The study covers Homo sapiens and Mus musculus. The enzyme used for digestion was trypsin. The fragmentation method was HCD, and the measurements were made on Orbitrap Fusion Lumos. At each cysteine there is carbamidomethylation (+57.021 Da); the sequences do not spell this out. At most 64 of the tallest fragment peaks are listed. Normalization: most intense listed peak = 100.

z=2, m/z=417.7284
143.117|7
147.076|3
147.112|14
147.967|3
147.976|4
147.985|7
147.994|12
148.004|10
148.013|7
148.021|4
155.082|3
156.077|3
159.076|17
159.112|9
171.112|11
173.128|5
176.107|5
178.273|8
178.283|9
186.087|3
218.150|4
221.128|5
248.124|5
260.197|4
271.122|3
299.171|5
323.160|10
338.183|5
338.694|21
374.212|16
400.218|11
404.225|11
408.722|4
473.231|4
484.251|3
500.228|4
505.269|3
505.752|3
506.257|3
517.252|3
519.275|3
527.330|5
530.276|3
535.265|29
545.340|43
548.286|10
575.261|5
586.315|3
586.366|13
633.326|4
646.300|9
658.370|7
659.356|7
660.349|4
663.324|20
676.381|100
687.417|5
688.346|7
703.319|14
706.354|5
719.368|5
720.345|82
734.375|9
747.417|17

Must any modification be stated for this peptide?
Negative.

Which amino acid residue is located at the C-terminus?
Lysine, i.e. K.

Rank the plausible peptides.
1) SAMERLK [confident]

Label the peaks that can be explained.
147.112 y1+; 159.076 b2+; 260.197 y2+; 338.694 y5++; 374.212 y6++; 408.722 precursor-H2O++; 527.330 y4-H2O+; 530.276 int(MERL); 545.340 y4+; 575.261 b5+; 658.370 y5-H2O+; 659.356 y5-NH3+; 660.349 a6+; 676.381 y5+; 688.346 b6+; 747.417 y6+

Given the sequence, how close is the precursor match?
Using the theoretical m/z of 417.7287, one obtains an error of -0.8 ppm.

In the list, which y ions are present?
y1, y2, y4, y5 and y6.

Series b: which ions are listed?
b2, b5 and b6.

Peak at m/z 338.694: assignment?
What appears at m/z 338.694 is y5++, namely the last 5 residues (MERLK), charge 2+.